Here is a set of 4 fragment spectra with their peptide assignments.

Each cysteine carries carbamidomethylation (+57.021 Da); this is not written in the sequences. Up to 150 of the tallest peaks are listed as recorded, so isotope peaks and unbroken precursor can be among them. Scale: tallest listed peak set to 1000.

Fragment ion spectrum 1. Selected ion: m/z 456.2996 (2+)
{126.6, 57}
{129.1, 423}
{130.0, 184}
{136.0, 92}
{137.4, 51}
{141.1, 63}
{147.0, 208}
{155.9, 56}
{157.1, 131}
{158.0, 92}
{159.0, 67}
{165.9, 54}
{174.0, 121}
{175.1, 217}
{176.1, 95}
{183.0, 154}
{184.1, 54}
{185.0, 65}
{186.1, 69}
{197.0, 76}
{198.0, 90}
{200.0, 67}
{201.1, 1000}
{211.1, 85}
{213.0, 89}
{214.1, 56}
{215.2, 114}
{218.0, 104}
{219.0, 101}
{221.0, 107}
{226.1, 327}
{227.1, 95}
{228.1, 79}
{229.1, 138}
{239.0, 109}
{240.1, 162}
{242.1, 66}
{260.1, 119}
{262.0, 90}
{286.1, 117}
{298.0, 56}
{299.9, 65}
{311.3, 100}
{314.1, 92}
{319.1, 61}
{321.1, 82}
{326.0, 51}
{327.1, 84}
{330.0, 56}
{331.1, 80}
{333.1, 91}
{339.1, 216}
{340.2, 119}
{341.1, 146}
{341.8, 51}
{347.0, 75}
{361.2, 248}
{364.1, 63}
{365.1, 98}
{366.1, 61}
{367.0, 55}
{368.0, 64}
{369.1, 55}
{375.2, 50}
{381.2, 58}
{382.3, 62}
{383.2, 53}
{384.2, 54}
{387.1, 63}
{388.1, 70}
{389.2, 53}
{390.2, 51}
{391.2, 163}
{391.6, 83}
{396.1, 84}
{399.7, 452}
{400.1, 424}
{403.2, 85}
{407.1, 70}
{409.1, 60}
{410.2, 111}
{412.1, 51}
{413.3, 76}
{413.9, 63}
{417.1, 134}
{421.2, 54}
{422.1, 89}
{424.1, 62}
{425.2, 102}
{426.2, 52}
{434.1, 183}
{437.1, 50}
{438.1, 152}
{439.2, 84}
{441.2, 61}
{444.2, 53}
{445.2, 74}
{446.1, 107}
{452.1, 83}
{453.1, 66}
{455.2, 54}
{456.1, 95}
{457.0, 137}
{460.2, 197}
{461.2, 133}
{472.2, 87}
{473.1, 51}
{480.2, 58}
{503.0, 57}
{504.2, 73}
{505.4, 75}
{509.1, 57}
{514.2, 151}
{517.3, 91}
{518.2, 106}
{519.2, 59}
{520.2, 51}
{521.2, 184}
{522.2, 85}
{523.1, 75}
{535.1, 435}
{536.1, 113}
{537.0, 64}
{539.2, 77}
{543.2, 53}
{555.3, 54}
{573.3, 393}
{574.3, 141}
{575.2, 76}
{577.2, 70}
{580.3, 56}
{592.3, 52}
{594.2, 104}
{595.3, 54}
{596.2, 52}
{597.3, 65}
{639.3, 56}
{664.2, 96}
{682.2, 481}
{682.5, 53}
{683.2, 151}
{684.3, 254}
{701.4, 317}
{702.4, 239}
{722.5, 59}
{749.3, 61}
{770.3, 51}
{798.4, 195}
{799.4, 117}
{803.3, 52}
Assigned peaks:
y1 147.0
y2 260.1
y3 361.2
y4 460.2
y5 573.3
y6 701.4
y7 798.4
y7(2+) 399.7
b2 211.1
b3 339.1
y1-H2O 129.1
y2-H2O 242.1
y5-H2O 555.3
y6-NH3 684.3
b3-H2O 321.1
a2 183.0
y5 iso1 574.3
y7 iso1 799.4
Top candidate: IPQIVTLK - confident

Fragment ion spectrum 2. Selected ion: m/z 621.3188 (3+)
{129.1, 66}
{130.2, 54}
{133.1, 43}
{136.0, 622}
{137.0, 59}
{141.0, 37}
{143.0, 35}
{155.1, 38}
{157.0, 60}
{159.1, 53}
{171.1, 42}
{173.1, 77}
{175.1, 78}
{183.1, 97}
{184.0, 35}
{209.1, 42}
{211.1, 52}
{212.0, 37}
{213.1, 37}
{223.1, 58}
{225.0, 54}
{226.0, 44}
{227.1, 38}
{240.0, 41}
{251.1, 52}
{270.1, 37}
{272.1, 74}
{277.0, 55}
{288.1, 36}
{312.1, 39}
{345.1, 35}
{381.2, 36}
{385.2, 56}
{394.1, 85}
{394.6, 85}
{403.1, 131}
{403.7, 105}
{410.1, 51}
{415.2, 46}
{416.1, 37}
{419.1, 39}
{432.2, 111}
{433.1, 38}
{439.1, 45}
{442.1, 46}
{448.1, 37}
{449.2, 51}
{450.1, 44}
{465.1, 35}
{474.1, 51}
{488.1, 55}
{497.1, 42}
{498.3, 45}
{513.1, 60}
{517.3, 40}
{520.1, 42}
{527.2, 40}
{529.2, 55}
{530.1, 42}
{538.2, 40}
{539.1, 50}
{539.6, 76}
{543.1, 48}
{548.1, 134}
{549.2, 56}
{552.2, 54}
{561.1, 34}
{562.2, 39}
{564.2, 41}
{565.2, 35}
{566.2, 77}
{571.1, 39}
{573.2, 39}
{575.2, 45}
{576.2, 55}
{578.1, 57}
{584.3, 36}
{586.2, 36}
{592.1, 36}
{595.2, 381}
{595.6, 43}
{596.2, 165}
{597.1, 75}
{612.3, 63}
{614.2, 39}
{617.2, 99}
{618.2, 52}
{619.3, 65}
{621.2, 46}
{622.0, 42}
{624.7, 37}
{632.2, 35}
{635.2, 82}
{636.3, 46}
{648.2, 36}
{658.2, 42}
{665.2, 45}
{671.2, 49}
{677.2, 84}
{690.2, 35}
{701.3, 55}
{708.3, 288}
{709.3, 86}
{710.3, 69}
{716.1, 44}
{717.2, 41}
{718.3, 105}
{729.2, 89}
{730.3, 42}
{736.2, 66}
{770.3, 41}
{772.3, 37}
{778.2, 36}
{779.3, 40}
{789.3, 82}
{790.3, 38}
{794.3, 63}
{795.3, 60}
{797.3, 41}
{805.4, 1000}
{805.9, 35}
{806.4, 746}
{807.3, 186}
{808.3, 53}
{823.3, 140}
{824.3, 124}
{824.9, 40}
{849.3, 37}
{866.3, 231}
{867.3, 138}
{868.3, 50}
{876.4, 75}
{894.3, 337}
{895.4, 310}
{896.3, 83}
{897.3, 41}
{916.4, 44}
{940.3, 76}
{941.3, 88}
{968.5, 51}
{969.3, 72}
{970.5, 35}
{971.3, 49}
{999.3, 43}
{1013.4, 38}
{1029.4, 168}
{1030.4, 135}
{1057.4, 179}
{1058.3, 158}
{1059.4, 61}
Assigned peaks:
y1 175.1
y2 288.1
y3 345.1
y4 432.2
y5 595.2
y6 708.3
y7 805.4
y8 968.5
b3 449.2
b4 548.1
b5 635.2
b6 736.2
b7 823.3
b8 894.3
b9 1057.4
b5-H2O 617.2
b6-H2O 718.3
y7(2+) or b7-H2O(2+) 403.1
imm(Y) 136.0
y4 iso1 433.1
b4 iso1 549.2
y6 iso1 709.3
Top candidate: RYEVSTSAYPLYSGLR - confident

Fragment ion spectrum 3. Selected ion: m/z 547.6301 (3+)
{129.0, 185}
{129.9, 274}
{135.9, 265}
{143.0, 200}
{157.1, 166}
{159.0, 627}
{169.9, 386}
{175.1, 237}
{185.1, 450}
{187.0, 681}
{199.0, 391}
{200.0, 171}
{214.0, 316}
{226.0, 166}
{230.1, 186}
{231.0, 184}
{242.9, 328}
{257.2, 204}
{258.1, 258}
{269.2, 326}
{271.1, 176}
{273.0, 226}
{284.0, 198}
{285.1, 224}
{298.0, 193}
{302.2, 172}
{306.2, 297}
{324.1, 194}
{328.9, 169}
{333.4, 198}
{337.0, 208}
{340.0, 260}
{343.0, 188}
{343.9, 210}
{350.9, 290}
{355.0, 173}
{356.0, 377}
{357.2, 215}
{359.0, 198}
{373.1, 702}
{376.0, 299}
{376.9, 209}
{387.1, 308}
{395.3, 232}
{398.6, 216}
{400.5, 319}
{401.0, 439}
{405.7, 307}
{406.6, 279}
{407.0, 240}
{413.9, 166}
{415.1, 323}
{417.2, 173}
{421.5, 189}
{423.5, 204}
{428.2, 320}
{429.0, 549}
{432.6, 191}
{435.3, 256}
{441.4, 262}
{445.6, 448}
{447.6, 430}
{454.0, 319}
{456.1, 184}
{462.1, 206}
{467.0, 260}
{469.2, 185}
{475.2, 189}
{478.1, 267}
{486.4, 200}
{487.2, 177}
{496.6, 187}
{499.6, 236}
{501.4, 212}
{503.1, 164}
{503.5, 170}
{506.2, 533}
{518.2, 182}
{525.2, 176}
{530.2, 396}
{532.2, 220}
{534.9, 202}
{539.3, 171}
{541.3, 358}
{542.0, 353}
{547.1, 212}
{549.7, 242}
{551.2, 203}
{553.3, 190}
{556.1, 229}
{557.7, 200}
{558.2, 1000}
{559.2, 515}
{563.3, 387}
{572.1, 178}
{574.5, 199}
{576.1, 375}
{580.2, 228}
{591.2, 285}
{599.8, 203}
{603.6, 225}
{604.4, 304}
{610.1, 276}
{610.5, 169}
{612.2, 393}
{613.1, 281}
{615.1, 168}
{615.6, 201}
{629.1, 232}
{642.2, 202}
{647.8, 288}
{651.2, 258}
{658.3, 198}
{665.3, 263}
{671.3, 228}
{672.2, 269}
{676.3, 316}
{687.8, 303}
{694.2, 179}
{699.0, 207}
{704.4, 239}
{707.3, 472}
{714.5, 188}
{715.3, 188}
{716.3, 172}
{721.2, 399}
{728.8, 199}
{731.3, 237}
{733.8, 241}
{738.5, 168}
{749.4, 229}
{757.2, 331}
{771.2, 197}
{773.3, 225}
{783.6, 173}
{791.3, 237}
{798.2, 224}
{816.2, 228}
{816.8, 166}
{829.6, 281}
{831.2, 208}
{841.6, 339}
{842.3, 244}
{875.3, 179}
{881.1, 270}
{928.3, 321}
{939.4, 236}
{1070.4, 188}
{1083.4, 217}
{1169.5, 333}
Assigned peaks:
y1 175.1
y3 373.1
y4 501.4
y5 558.2
y6 671.3
y10 1070.4
y11 1169.5
b6 672.2
b7(2+) 401.0
b8(2+) 429.0
b10 1083.4
b14(2+) 733.8
a2 187.0
a3 or y2-H2O 258.1
imm(W) 159.0
Top candidate: DVAWVTQGLLGQPTR - confident

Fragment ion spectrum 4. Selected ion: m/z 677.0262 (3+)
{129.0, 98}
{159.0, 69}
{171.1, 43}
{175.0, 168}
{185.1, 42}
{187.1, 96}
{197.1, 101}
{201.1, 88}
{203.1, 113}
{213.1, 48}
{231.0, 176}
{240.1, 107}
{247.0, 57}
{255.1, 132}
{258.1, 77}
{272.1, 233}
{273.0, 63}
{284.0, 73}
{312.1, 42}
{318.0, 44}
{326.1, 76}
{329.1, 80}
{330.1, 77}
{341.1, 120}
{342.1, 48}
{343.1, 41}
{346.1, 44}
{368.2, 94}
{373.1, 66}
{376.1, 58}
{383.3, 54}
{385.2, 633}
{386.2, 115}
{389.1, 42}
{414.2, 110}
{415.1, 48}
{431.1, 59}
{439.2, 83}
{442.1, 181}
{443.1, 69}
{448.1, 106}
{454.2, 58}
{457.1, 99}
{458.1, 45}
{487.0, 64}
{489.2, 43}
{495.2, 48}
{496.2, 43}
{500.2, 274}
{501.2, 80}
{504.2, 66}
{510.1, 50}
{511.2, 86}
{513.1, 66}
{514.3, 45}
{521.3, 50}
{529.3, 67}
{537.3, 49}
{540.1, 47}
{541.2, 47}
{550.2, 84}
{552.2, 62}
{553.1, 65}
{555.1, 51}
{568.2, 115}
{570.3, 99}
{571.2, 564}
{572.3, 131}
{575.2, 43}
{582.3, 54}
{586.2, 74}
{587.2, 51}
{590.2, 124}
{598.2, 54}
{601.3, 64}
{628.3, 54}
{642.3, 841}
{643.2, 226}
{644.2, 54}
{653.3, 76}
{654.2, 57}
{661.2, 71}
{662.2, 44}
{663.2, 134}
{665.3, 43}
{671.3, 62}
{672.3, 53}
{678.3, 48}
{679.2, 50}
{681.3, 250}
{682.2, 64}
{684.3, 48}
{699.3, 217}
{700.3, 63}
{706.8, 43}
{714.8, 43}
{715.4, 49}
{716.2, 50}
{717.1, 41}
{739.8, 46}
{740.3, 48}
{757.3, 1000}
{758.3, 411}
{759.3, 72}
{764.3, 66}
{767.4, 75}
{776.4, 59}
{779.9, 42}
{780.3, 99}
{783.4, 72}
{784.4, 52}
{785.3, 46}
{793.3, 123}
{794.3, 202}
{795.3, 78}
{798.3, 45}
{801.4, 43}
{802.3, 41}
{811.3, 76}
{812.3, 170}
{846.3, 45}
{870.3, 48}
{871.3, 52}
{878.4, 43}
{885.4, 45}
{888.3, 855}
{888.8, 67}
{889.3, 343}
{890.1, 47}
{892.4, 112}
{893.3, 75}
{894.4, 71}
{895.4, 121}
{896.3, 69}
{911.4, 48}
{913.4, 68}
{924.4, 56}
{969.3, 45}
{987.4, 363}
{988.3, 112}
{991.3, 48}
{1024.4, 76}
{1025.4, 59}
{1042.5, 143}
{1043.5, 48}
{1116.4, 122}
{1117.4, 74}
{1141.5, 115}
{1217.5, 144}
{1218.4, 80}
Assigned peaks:
y1 175.0
y2 272.1
y3 385.2
y4 500.2
y5 571.2
y6 642.3
y7 757.3
y8 888.3
y9 987.4
y10 1116.4
y11 1217.5
b2 258.1
b5 529.3
b6 586.2
b7 699.3
b8 812.3
b9 913.4
b9(2+) 457.1
b10 1042.5
b11 1141.5
y2-NH3 255.1
y3-NH3 368.2
b2-H2O 240.1
b3-H2O 341.1
b5-H2O 511.2
b6-H2O 568.2
b7-H2O 681.3
b8-H2O 794.3
b9-H2O 895.4
y3 iso1 386.2
y4 iso1 501.2
y5 iso1 572.3
y6 iso1 643.2
b7 iso1 700.3
y7 iso1 758.3
b9-H2O iso1 896.3
y9 iso1 988.3
b10 iso1 1043.5
y10 iso1 1117.4
y11 iso1 1218.4
Top candidate: EKTGLGIITEVMDAADLPR - confident

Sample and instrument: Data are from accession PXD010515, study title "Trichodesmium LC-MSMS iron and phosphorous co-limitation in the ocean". Organism of origin: Trichodesmium erythraeum IMS101. The sample: strain: IMS101. Digested with trypsin. The peptides were measured on Orbitrap Fusion. Fragments were measured at unit resolution, so match them within 0.5 m/z.